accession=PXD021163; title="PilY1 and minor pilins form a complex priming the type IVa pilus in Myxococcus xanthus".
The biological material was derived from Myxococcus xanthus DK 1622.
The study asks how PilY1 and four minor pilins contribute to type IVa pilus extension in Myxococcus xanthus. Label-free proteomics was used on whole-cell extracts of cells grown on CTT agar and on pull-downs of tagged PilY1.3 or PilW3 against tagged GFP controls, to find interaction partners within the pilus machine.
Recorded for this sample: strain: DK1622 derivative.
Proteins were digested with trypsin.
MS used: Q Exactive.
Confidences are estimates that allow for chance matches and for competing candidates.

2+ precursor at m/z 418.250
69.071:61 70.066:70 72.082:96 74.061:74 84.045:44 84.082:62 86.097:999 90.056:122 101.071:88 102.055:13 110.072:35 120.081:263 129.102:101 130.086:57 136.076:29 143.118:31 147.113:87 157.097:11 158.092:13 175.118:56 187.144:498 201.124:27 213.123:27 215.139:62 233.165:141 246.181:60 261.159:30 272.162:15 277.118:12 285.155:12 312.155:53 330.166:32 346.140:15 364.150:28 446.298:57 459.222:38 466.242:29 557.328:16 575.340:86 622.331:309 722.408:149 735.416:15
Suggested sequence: IFESLVK (high)
Mods: none; Molecular formula: C40H66N8O11; Calculated monoisotopic mass: 834.4851 Da; Explained intensity: 63%; Source protein: Gliding motility protein MglB (mglB, Q1DB03); Organism: Myxococcus xanthus; Precursor neutral mass: 834.485 Da
Peak annotations: 72.082 = immonium V, 84.045 = immonium E-18, 84.082 = immonium K-17, 86.097 = immonium L/I, 102.055 = immonium E, 120.081 = immonium F, 129.102 = y1-18, 130.086 = y1-17, 147.113 = y1, 201.124 = internal-SL, 215.139 = y4-17^2, 233.165 = a2, 246.181 = y2, 261.159 = b2, 277.118 = internal-FE, 312.155 = internal-ESL-18, 330.166 = internal-ESL, 346.140 = internal-FES-18, 364.150 = internal-FES, 446.298 = y4, 459.222 = b4-18, 557.328 = y5-18, 575.340 = y5, 722.408 = y6